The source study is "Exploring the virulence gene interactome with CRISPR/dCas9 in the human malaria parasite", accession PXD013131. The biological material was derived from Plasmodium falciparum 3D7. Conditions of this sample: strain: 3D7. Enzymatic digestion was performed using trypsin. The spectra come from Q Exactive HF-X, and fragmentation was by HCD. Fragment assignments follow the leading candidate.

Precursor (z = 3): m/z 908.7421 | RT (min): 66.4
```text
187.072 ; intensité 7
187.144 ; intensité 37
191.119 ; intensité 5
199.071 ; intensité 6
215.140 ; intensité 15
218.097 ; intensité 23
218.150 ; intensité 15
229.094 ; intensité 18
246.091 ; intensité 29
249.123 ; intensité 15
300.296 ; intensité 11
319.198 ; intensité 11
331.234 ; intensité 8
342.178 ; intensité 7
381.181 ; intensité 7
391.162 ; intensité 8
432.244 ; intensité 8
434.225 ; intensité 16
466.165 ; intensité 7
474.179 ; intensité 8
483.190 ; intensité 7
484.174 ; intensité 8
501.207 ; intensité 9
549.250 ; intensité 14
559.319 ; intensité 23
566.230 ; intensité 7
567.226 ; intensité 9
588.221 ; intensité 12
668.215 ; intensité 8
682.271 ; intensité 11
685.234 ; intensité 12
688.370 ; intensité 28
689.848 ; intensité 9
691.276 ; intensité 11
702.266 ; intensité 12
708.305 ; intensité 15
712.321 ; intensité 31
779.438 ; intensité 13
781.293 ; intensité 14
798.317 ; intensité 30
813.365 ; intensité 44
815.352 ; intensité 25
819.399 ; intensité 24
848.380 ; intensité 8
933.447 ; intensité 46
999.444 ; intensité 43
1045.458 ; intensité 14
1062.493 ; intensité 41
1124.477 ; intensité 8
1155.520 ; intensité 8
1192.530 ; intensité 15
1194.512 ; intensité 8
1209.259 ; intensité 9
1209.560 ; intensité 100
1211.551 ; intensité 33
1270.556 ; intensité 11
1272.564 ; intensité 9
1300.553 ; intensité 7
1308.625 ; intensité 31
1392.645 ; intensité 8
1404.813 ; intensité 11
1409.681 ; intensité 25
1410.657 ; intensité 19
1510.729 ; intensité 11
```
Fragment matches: 218.15 [y2 +AK]; 331.23 [y3 +L]; 559.32 [y5 +NN]; 688.37 [y6 +E]; 819.40 [y7 +M]; 933.45 [y8 +N]; 1062.49 [y9 +E]; 1209.56 [y10 +F]; 1308.63 [y11 +V]; 1409.68 [y12 +T]; 1510.73 [y13 +T]; 246.09 [b2 +NM]; 474.18 [b4 +NN]; 588.22 [b5 +N]; 702.27 [b6 +N]; 815.35 [b7 +I]; 1045.46 [y9-NH3]; 1192.53 [y10-NH3]; 1392.65 [y12-NH3]; 685.23 [b6-NH3]; 798.32 [b7-NH3]; 218.10 [a2]; 229.09 [int NN]; 342.18 [int NNI]; 391.16 [int FEN]
ID: NMNNNNIGNNNTTVFENMENNLAK
Estimated probability: 99%
Mods: none
Elemental formula: C109H174N36O42S2
Theoretical neutral mass: 2723.2028 Da
Share of listed intensity explained: 52%
Bond coverage: 16 of 23
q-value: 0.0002
Source protein: GYF domain-containing protein (PF3D7_0604500, C6KSP3)
Residues: 778-801
Organism: Plasmodium falciparum
Stretches of unproven order: N1-M2, G8-N11, A23-K24